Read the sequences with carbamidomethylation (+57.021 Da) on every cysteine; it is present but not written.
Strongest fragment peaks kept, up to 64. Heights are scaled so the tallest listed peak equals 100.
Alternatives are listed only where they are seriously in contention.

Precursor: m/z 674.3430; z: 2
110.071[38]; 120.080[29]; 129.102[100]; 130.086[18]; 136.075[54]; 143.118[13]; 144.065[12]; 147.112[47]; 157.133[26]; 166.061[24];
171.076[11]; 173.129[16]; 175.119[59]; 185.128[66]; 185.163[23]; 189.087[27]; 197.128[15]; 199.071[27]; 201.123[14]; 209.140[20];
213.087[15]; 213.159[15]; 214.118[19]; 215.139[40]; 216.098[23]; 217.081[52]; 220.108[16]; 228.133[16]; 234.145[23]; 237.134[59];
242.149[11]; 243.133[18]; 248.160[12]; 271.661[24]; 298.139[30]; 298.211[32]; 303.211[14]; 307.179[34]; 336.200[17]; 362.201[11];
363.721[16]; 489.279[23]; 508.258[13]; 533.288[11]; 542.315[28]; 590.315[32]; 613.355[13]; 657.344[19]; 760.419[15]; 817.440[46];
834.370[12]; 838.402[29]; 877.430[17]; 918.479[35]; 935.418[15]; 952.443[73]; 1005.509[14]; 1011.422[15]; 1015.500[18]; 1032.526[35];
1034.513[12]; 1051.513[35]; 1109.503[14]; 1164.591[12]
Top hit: DTVNTGGLGGLESK 0.99
Modifications: none
Theoretical neutral mass: 1346.6678 Da
Share of listed intensity explained: 34%
Fragment ions: y(1)-H2O = 129.102, y(1)-NH3 = 130.086, y(1) = 147.112, a(2) = 189.087, b(2)-H2O = 199.071, TGG internal = 216.098, b(2) = 217.081, GGL internal = 228.133, y(2) = 234.145, b(3)-H2O = 298.139, y(11)-NH3^2 = 508.258, y(5) = 533.288, y(6) = 590.315, y(8) = 760.419, y(9) = 817.440, y(10) = 918.479, y(11)-NH3 = 1015.500, y(11) = 1032.526

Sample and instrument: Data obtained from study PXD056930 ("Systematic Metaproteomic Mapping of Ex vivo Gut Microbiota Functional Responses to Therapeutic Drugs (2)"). Conditions of this sample: organism: human gut metagenome; material: feces (ex vivo cultured gut microbiota). Digestion enzyme: trypsin. Acquired on Orbitrap Exploris 480 with HCD.